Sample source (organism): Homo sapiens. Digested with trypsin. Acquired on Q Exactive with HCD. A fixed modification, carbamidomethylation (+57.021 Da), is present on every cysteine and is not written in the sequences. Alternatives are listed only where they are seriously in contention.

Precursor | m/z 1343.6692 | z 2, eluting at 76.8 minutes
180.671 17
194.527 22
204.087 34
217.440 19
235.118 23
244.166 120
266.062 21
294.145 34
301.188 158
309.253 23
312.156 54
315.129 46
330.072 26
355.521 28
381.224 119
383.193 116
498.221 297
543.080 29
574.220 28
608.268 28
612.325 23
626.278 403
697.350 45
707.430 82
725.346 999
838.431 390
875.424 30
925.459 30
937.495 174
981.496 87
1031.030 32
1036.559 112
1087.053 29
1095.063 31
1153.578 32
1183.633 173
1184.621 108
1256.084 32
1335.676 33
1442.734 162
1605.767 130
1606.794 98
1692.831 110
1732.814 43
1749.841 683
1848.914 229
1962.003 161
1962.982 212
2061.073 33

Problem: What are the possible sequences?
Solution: (pyro)-QTVADQVLVGSYCVFSNQGGLVHPK
Confidence: 0.99

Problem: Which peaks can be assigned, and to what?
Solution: b7 = 725.346 | y16 = 1749.841 | b6 = 626.278 | b8 = 838.431 | b5 = 498.221 | y17 = 1848.914 | b9 = 937.495 | y11 = 1183.633 | y13 = 1442.734 | y18 = 1962.003 | y14 = 1605.767 | y2 = 244.166 | y3 = 381.224 | b4 = 383.193 | y10 = 1036.559 | y15 = 1692.831 | y18(2+) = 981.496 | y7 = 707.430 | b3 = 312.156 | internal-ADQ = 315.129 | a7 = 697.350 | y16-17 = 1732.814 | b3-18 = 294.145 | y19 = 2061.073 | y19(2+) = 1031.030 | y20(2+) = 1095.063 | y16(2+) = 875.424 | b6-18 = 608.268 | internal-HP = 235.118

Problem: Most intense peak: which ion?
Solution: Peak at m/z 725.346, assigned b7: the first 7 residues (QTVADQV), charge 1+.

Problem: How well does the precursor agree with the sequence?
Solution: That is an error of +0.7 ppm, since the calculated m/z is 1343.6683.

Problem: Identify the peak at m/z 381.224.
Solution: The annotation at m/z 381.224 is y3, which stands for the last 3 residues (HPK), charge 1+.

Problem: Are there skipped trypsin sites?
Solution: There are none.